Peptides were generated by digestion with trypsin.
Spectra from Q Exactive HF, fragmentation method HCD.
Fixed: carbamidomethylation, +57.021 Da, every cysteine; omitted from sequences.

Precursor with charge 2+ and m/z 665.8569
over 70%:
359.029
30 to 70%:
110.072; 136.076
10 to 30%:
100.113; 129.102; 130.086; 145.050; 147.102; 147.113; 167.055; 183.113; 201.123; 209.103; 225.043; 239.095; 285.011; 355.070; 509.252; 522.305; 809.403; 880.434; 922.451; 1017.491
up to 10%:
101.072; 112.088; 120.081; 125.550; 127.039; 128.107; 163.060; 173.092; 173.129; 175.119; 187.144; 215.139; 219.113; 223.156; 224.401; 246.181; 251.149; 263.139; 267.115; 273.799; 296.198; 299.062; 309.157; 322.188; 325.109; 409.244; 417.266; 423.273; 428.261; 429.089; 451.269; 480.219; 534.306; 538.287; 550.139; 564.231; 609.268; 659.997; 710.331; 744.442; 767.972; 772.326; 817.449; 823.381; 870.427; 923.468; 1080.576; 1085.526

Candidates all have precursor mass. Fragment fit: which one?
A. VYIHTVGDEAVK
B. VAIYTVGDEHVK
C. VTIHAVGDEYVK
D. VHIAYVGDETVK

C, sequence VTIHAVGDEYVK. Ion types: b and y; matched: 4 for A, 3 for B, 14 for C and 3 for D.

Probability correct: 0.99
Interpreted peaks: {"H immonium": 110.072, "Y immonium": 136.076, "y1": 147.113, "y9(2+)": 509.252, "y1-NH3": 130.086, "y1-H2O": 129.102, "y8": 880.434, "b2": 201.123, "y7": 809.403, "y9": 1017.491, "b2-H2O": 183.113, "b5": 522.305, "b9": 922.451, "y2": 246.181, "a2": 173.129, "y3": 409.244, "a4": 423.273, "y6": 710.331, "b10": 1085.526, "b4": 451.269, "int. IHA": 322.188, "y4": 538.287, "b3-H2O": 296.198}